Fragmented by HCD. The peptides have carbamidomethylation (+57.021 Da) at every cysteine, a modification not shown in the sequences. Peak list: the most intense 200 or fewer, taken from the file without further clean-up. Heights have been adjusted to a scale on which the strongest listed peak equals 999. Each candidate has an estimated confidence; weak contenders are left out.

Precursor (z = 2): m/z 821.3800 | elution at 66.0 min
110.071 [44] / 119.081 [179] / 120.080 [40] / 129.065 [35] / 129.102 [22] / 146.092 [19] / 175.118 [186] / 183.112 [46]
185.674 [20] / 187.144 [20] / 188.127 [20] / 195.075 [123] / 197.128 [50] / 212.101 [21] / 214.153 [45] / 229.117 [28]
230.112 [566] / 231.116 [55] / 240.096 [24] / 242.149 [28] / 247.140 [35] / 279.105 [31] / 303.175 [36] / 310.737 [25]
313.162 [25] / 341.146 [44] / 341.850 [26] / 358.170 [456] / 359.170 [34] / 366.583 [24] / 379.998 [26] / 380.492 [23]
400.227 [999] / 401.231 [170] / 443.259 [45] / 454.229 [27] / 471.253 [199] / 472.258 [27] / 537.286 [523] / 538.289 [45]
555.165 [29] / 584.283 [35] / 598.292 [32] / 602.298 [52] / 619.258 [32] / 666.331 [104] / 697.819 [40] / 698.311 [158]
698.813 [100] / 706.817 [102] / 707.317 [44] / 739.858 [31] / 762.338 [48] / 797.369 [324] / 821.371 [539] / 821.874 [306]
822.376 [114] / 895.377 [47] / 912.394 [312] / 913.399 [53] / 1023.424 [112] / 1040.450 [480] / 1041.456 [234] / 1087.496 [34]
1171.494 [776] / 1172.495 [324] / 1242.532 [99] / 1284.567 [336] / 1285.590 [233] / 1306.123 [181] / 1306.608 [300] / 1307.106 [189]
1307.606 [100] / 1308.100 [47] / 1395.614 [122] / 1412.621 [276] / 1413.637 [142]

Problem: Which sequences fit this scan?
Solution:
* TQQLMQDMEHPQR	0.90

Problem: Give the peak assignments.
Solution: 175.118 y1 | 303.175 y2 | 400.227 y3 | 537.286 y4 | 666.331 y5 | 797.369 y6 | 912.394 y7 | 1040.450 y8 | 1171.494 y9 | 1284.567 y10 | 1412.621 y11 | 706.817 y11++ | 230.112 b2 | 358.170 b3 | 471.253 b4 | 602.298 b5 | 1242.532 b10 | 895.377 y7-NH3 | 1023.424 y8-NH3 | 1395.614 y11-NH3 | 697.819 y11-H2O++ | 698.311 y11-NH3++ | 762.338 y12-NH3++ | 212.101 b2-H2O | 341.146 b3-NH3 | 454.229 b4-NH3 | 584.283 b5-H2O | 443.259 a4 | 821.371 precursor++ | 214.153 internal QL-CO | 242.149 internal QL | 110.071 Imm-H | 231.116 b2 iso1 | 359.170 b3 iso1 | 401.231 y3 iso1 | 472.258 b4 iso1 | 538.289 y4 iso1 | 698.813 y11-NH3++ iso1 | 707.317 y11++ iso1 | 821.874 precursor++ iso1 | 822.376 precursor++ iso2 | 913.399 y7 iso1 | 1041.456 y8 iso1 | 1172.495 y9 iso1

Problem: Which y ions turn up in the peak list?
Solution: y1, y2, y3, y4, y5, y6, y7, y8, y9, y10 and y11.

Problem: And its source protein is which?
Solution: Zyxin (ZYX, Q15942), residues 363 to 375.

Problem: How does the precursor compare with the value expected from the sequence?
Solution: Referenced to the computed m/z of 821.3772, the error is +3.4 ppm.